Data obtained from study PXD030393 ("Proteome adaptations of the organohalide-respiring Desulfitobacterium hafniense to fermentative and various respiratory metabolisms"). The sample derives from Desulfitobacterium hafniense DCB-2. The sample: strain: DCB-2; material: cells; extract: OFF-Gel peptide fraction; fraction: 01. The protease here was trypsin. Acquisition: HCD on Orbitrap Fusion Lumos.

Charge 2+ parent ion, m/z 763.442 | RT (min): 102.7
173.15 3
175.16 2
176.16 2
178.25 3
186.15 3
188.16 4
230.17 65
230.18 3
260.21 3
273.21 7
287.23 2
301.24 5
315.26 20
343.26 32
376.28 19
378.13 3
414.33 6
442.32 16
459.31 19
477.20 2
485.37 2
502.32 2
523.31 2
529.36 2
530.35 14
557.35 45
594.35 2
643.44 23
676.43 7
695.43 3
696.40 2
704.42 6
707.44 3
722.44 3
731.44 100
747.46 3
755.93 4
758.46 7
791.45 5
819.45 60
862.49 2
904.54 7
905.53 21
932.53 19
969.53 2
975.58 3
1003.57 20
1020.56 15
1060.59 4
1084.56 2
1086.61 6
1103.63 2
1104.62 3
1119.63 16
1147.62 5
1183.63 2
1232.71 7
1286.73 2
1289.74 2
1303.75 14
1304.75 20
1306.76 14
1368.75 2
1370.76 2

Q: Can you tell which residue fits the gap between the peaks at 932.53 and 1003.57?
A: The peaks are 71.04 apart, matching alanine (A) with residue mass 71.04.

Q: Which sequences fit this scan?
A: [TMT6plex]-LVDFDLAM[Oxidation]K[TMT6plex]
Estimated confidence: 0.99

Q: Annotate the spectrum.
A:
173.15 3 none
175.16 2 none
176.16 2 none
178.25 3 none
186.15 3 none
188.16 4 none
230.17 65 tag ion
230.18 3 none
260.21 3 none
273.21 7 none
287.23 2 none
301.24 5 none
315.26 20 a(1)
343.26 32 b(1)
376.28 19 y(1)
378.13 3 DFD internal
414.33 6 a(2)
442.32 16 b(2)
459.31 19 y(2)-CH4SO
477.20 2 VDFD internal
485.37 2 none
502.32 2 none
523.31 2 y(2)
529.36 2 a(3)
530.35 14 y(3)-CH4SO
557.35 45 b(3)
594.35 2 y(3)
643.44 23 y(4)-CH4SO
676.43 7 a(4)
695.43 3 none
696.40 2 none
704.42 6 b(4)
707.44 3 y(4)
722.44 3 none
731.44 100 precursor-CH4SO^2+
747.46 3 none
755.93 4 none
758.46 7 y(5)-CH4SO
791.45 5 a(5)
819.45 60 b(5)
862.49 2 none
904.54 7 a(6)
905.53 21 y(6)-CH4SO
932.53 19 b(6)
969.53 2 y(6)
975.58 3 a(7)
1003.57 20 b(7)
1020.56 15 y(7)-CH4SO
1060.59 4 none
1084.56 2 y(7)
1086.61 6 b(8)-CH4SO
1103.63 2 none
1104.62 3 none
1119.63 16 y(8)-CH4SO
1147.62 5 none
1183.63 2 y(8)
1232.71 7 none
1286.73 2 none
1289.74 2 none
1303.75 14 none
1304.75 20 none
1306.76 14 none
1368.75 2 none
1370.76 2 none

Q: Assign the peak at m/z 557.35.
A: The identity of the m/z 557.35 peak is b(3): the first 3 residues (LVD), charge 1+.

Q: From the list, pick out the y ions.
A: y1, y2, y3, y4, y6, y7 and y8.

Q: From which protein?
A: Oxidoreductase FAD/NAD(P)-binding domain protein (Dhaf_3502, B8FQ59), residues 249 to 257.

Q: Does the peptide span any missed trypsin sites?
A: None were missed.